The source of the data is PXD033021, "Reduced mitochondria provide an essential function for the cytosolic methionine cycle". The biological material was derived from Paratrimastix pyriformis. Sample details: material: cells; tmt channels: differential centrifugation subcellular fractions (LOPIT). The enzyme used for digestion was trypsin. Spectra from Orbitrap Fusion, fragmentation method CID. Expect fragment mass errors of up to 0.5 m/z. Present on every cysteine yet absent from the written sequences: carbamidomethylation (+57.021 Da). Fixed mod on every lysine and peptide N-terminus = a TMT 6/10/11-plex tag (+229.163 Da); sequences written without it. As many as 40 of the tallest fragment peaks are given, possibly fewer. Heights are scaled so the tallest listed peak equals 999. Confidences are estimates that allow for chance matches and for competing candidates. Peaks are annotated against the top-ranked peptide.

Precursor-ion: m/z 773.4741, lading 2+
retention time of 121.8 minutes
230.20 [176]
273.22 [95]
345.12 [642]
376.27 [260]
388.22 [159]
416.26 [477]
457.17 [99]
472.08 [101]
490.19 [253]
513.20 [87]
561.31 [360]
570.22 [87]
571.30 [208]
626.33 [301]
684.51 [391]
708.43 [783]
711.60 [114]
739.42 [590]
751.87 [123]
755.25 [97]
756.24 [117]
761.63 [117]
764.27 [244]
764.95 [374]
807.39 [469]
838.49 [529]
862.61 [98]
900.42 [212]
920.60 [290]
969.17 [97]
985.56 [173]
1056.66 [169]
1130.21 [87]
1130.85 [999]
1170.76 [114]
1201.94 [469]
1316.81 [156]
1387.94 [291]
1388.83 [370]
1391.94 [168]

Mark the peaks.
y1 at 376.27, y2 at 490.19, y3 at 561.31, y4 at 708.43, y5 at 807.39, y6 at 920.60, y8 at 1130.85, y9 at 1201.94, b1 at 345.12, b2 at 416.26, b3 at 513.20, b4 at 626.33, b5 at 739.42, b6 at 838.49, b7 at 985.56, b8 at 1056.66, b9 at 1170.76, a2 at 388.22, precursor-18^2 at 764.27

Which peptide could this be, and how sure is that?
- DAPLLVFANK (99%)

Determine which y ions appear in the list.
y1, y2, y3, y4, y5, y6, y8 and y9.